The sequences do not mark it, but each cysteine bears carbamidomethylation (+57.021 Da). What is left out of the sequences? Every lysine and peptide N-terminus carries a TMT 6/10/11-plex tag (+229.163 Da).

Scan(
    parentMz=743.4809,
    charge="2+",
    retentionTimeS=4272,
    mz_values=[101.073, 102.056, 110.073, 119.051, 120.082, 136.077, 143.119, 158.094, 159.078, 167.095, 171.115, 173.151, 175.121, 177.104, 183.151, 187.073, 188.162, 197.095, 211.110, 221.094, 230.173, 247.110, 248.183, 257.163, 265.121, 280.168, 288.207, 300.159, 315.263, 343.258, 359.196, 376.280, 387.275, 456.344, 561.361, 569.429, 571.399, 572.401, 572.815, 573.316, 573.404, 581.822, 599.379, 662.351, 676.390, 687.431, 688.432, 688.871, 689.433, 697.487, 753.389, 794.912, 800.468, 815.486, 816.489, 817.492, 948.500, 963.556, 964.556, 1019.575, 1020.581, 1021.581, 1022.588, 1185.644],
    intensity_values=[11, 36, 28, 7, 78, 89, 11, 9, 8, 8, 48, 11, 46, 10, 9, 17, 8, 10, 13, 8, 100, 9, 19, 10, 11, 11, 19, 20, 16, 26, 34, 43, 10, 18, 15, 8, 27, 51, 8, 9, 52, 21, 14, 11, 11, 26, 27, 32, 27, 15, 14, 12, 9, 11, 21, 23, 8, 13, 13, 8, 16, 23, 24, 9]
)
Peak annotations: 101.073 [imm. Q]; 230.173 [tag ion]; 315.263 [a(1)]; 343.258 [b(1)]; 376.280 [y(1)]; 456.344 [b(2)]; 561.361 [y(3)]; 569.429 [b(3)]; 676.390 [y(4)]; 697.487 [b(4)]
Best hit: LILQIDNAK (confidence 0.90)
Mods: only the fixed ones
Formula: C62[13C]8H122N14[15N]2O18
Precursor mass error: +9.4 ppm
Protein: Keratin, type I cuticular Ha6 (Krt36, B1AQ75)
Position in protein: 164-172
Order not shown by the fragments: N7-A8

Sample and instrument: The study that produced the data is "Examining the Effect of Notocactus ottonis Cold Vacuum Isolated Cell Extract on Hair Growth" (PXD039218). Topical application of a cactus (Notocactus ottonis) cell extract, minoxidil (positive control) or vehicle was tested for hair growth in mice. Back skin was sampled at 1, 2 and 3 weeks for TMT-based proteomics. The sample: organism: Mus musculus; material: skin; treatment: vehicle (propylene glycol, ethanol, water); time: 1 week; fraction: 4. The protein sample was treated with trypsin for digestion. The peptide ions were fragmented by HCD; the mass spectrometer was Q Exactive.